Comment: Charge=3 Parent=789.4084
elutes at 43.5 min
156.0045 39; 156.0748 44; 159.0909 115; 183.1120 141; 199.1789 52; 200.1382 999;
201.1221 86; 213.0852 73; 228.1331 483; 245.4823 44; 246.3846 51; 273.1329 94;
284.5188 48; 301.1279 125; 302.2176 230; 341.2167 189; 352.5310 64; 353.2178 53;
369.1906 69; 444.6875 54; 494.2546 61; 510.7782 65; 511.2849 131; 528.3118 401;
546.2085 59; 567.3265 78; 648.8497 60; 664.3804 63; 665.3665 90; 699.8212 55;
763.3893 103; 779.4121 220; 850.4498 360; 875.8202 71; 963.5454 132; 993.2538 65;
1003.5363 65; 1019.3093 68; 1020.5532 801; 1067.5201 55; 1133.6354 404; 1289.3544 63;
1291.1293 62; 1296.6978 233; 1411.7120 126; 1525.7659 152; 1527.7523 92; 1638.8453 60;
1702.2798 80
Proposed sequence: NILNWSLNDYLGLANHPEVR[+28.0313]
Match confidence: fairly confident, 85%
Also possible: none of these (doubtful, 15%)
Molecular formula: C107H164N30O31
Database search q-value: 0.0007
Taxon: Flavobacterium johnsoniae
Precursor neutral mass: 2365.203 Da
Explained peaks:
200.14 a2
1020.55 y9
228.13 b2
1133.64 y10
528.31 y4
850.45 y7
1296.70 y11
302.22 y2
779.41 y6
341.22 b3
1525.77 y13
183.11 SL-H2O internal
511.28 y4-NH3
1411.71 y12
301.13 NW internal
159.09 immonium W
763.39 y13²⁺
273.13 NW-CO internal
665.37 y5
201.12 SL internal
567.33 y10²⁺
510.78 y9²⁺
1003.54 y9-NH3
1638.85 y14
648.85 y11²⁺

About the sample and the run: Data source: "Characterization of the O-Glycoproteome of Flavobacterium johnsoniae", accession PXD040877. The biological source of the sample is Flavobacterium johnsoniae UW101. Sample details: strain: UW101; material: soluble fraction; extract: SDS-PAGE gel bands, trypsin digest. enzyme=trypsin. Data acquired on Orbitrap Fusion Lumos.